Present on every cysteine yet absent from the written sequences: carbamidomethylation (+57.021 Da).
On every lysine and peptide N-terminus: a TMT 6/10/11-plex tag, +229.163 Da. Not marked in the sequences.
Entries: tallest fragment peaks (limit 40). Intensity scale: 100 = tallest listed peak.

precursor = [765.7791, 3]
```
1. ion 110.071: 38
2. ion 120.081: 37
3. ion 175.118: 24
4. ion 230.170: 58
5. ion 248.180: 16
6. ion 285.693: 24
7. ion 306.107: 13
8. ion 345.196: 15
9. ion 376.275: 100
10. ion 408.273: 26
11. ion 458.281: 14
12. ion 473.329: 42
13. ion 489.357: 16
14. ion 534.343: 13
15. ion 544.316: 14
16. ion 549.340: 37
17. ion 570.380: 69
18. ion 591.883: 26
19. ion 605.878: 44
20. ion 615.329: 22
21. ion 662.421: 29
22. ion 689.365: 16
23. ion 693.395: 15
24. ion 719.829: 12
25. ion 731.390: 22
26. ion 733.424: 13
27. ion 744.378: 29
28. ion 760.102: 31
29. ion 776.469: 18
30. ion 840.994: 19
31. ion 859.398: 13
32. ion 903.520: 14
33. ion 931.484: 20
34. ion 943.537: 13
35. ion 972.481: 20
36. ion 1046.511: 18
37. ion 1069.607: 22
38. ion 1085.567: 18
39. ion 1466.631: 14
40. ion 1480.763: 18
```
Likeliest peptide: DLKPANILLDEFGHVR
ID confidence: near certain
Modifications: only the fixed ones | Chemical formula: C99[13C]8H173N25[15N]2O28 | Backbone bonds with an ion: 10 of 15 | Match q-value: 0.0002 | Measured neutral mass: 2294.315 Da | Order not fixed by the main ion series: P4-N6, F12-V15
Ion assignments: 230.17 -> intact tag; 605.88 -> b7 2+; 110.07 -> H immonium; 549.34 -> b6 2+; 120.08 -> F immonium; 760.10 -> prec-NH3 3+; 662.42 -> b8 2+; 744.38 -> y6; 408.27 -> b3 2+; 175.12 -> y1; 615.33 -> y5; 972.48 -> y8; 840.99 -> b11 2+; 1085.57 -> y9; 1480.76 -> y13; 776.47 -> b10 2+; 345.20 -> b1; 458.28 -> b2; 859.40 -> y7

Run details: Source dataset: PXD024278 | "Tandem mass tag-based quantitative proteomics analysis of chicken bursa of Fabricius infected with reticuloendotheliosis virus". Species of origin: Gallus gallus. The sample: strain: specific-pathogen-free chicken; material: bursa of Fabricius; fraction: 5. Digestion protease: trypsin. Note that the data were acquired on Q Exactive Plus with HCD fragmentation.